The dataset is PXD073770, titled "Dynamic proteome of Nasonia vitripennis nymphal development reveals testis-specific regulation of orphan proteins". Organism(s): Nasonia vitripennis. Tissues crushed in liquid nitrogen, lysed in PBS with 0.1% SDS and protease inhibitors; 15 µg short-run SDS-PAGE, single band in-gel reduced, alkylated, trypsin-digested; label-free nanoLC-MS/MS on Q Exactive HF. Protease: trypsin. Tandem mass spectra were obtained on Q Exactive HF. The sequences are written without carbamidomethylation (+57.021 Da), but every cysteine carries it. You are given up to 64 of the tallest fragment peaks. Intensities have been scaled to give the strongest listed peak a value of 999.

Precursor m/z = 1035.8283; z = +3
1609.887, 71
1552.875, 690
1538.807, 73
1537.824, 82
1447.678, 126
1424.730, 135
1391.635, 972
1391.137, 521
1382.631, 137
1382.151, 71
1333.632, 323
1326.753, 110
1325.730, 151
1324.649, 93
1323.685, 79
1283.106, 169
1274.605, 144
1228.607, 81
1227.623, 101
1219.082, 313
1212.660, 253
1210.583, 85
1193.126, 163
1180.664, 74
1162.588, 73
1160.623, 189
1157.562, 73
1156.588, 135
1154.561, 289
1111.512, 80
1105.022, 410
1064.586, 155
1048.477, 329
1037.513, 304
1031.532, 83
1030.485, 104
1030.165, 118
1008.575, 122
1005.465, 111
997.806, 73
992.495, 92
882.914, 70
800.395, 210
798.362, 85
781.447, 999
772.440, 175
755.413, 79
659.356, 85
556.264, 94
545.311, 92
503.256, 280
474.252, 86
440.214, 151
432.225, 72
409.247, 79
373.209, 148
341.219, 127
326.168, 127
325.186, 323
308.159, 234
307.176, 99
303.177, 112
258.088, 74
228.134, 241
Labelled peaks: b12 (1391.635), y23++ (1391.137), y18++ (1105.022), y17++ (1048.477), b3 (325.186), y22++ (1333.632), y20++ (1219.082), y19++ (1154.561), y4 (503.256), b3-NH3 (308.159), y13++ (800.395), y21++ (1283.106), b4 (440.214), y21-NH3++ (1274.605), y23-NH3++ (1382.631), int(PID) (326.168), y24++ (1447.678), y2 (303.177), b3-H2O (307.176), y9++ (556.264), b9-H2O (992.495), b7 (798.362), y9 (1111.512), y25+++ (997.806), y3 (432.225), y23-H2O++ (1382.151)
Proposed sequence: NPIDTQEVISYMDLFIDREHADAEQR (firm, 99%)
Mods: none | Elemental formula: C133H205N37O47S | Calculated mass: 3104.4509 Da | Neutral mass: 3104.463 Da | Residues whose order the peaks leave open: S10-M12, L14-D17, R18-D22, Q25-R26